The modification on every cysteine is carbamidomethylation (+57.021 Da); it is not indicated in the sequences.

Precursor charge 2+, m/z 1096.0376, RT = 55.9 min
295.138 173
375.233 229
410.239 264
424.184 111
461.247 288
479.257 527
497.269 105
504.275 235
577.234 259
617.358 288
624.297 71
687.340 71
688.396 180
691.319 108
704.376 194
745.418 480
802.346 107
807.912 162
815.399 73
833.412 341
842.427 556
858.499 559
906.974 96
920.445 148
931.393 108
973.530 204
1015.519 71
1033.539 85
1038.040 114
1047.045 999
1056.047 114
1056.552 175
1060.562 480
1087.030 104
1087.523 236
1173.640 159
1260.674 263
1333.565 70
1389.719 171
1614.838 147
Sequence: [-17.0265]-QGLKS[+79.9663]PQESLSDLGAIESLR
P(correct): 99%
Modifications: cyclisation to pyroglutamate on the N-terminus and phosphorylation on S5 | Chemical formula: C90H152N25O36P | Precursor mass error: +1.7 ppm | Intensity explained: 83% | Cleavages seen: 13 of 19 | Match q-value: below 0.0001 | Source protein: Syndetin (VPS50, Q96JG6) | Position in protein: 11-30 | Neutral mass: 2190.061 Da
Peak assignments:
375.233,y3
410.239,b4
479.257,b5-H3PO4
504.275,y4
577.234,b5
617.358,y5
688.396,y6
704.376,b7-H3PO4
745.418,y7
802.346,b7
807.912,y15++
833.412,b8-H3PO4
842.427,y16-H3PO4++
858.499,y8
920.445,b9-H3PO4
931.393,b8
973.530,y9
1033.539,b10-H3PO4
1047.045,precursor-H3PO4++
1060.562,y10
1087.030,precursor-H2O++
1087.523,precursor-NH3++
1173.640,y11
1260.674,y12
1333.565,b12
1389.719,y13
1614.838,y15

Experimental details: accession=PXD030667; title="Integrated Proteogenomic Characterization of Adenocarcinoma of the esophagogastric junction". Organism(s): Homo sapiens. enzyme=trypsin. MS/MS acquired on autoflex.